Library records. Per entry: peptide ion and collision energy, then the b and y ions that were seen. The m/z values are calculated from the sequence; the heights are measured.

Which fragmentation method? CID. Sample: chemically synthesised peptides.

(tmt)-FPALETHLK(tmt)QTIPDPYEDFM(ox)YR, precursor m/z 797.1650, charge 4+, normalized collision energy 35
613.370 [100] <b12(3+)>
684.063 [92] <b14(3+)>
569.827 [58] <b8(2+)>
781.845 [56] <y12(2+)>
770.768 [39] <b16(3+)>
766.719 [30] <y16(3+)>
1348.551 [27] <y10>
568.740 [19] <y8(2+)>
674.779 [19] <y10(2+)>
1136.472 [19] <y8>
919.551 [17] <b12(2+)>
787.455 [15] <b5>
1024.503 [14] <y14(2+)>
499.306 [12] <b9(3+)>
1025.562 [12] <b7>
748.456 [11] <b9(2+)>
1138.646 [11] <b8>
541.992 [10] <b10(3+)>
575.675 [9] <b11(3+)>
852.125 [9] <b18(3+)>
632.286 [7] <y4>
716.414 [7] <b15(3+)>
731.321 [7] <y11(2+)>
747.313 [7] <y5>
683.338 [6] <y14(3+)>
813.782 [6] <b17(3+)>
513.284 [5] <b7(2+)>
721.033 [5] <y15(3+)>
863.009 [5] <b11(2+)>
1004.514 [5] <b21(3+)>
1081.046 [5] <y15(2+)>
1351.218 [5] <b19(2+)>
812.485 [4] <b10(2+)>
888.503 [4] <b6>
901.147 [4] <b19(3+)>
377.239 [3] <b1>
626.253 [3] <y9(2+)>
645.720 [3] <b13(3+)>
876.356 [3] <y6>
937.140 [3] <y21(3+)>
950.159 [3] <b20(3+)>
1251.499 [3] <y9>
520.213 [2] <y7(2+)>
658.413 [2] <b4>
904.790 [2] <y20(3+)>
1039.419 [2] <y7>
1149.575 [2] <y16(2+)>
1461.635 [2] <y11>
1562.683 [2] <y12>
338.182 [1] <y2>
545.328 [1] <b3>
843.416 [1] <y18(3+)>
968.077 [1] <b13(2+)>
1220.170 [1] <b17(2+)>

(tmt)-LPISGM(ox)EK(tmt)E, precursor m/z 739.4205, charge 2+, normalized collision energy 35
1135.587 [100] <y8>
343.254 [81] <b1>
568.297 [29] <y8(2+)>
665.894 [26] <b8(2+)>
634.361 [18] <y3>
505.318 [17] <y2>
925.450 [14] <y6>
553.391 [10] <b3>
973.523 [8] <b7>
838.418 [7] <y5>
640.423 [6] <b4>
440.307 [3] <b2>
463.229 [2] <y6(2+)>
697.445 [2] <b5>
781.396 [2] <y4>
844.480 [2] <b6>
1038.534 [2] <y7>

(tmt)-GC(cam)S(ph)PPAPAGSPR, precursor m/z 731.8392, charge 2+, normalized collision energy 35
849.458 [100] <y9>
584.315 [7] <y6>
614.221 [5] <b3>
879.363 [5] <b6>
376.706 [4] <y8(2+)>
425.233 [3] <y9(2+)>
272.172 [2] <y2>
287.192 [2] <b1>
447.222 [2] <b2>
487.262 [2] <y5>
655.352 [2] <y7>
359.204 [1] <y3>
416.225 [1] <y4>
1047.453 [1] <b8>
1191.507 [1] <b10>
1288.559 [1] <b11>

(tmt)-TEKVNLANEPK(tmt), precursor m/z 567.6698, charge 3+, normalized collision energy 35
473.328 [100] <y2>
614.840 [71] <b9(2+)>
716.414 [26] <y4>
493.298 [20] <b7(2+)>
550.319 [19] <b8(2+)>
376.276 [14] <y1>
457.779 [14] <b6(2+)>
602.371 [12] <y3>
557.327 [11] <y8(2+)>
787.451 [11] <y5>
237.168 [5] <y2(2+)>
358.711 [5] <y4(2+)>
588.355 [5] <b3>
663.367 [5] <b10(2+)>
450.771 [4] <y6(2+)>
507.793 [4] <y7(2+)>
687.424 [4] <b4>
801.467 [4] <b5>
985.588 [4] <b7>
301.689 [2] <y3(2+)>
401.237 [2] <b5(2+)>
914.551 [2] <b6>
344.216 [1] <b4(2+)>
394.229 [1] <y5(2+)>
460.260 [1] <b2>
685.896 [1] <y10(2+)>
900.535 [1] <y6>
1228.673 [1] <b9>

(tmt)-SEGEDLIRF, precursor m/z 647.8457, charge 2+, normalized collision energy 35
747.336 [100] <b5>
548.355 [84] <y4>
565.306 [69] <b8(2+)>
860.420 [25] <b6>
632.309 [21] <b4>
973.504 [16] <b7>
849.446 [15] <y7>
446.245 [13] <b2>
663.382 [13] <y5>
317.202 [4] <b1>
978.489 [4] <y8>
435.271 [3] <y3>
503.266 [3] <b3>
322.187 [2] <y2>
1129.605 [2] <b8>